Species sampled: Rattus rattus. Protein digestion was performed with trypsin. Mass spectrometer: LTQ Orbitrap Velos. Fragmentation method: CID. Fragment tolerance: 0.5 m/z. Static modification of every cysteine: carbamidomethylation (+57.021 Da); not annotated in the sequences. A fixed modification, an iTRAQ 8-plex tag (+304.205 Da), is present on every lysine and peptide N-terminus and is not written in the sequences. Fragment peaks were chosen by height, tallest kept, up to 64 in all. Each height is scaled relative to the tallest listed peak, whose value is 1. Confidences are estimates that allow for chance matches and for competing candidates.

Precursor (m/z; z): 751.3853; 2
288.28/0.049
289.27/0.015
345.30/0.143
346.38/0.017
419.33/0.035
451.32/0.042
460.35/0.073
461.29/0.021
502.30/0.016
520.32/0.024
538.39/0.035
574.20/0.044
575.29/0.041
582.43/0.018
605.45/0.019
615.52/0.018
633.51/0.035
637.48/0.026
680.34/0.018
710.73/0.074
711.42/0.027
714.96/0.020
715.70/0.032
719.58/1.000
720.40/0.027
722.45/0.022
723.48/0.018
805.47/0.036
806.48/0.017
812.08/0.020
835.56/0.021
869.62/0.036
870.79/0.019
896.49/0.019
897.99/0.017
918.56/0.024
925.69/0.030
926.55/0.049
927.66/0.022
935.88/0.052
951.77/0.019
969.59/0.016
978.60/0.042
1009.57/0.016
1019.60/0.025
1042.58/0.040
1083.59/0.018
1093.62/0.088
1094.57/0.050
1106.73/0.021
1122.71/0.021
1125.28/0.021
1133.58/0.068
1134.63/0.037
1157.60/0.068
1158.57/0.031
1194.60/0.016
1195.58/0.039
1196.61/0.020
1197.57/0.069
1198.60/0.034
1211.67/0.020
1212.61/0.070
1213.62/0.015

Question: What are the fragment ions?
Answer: 345.30 is y3, 460.35 is y4, 288.28 is y5++, 722.45 is y6, 419.33 is b1, 520.32 is b2, 633.51 is b3, 1042.58 is b6, 1157.60 is b7, 461.29 is y4 13C, 1158.57 is b7 13C

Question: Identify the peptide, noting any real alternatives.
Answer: NTIM(+15.99)FDDIGR (99%)

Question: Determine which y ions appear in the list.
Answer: y3, y4, y5 and y6.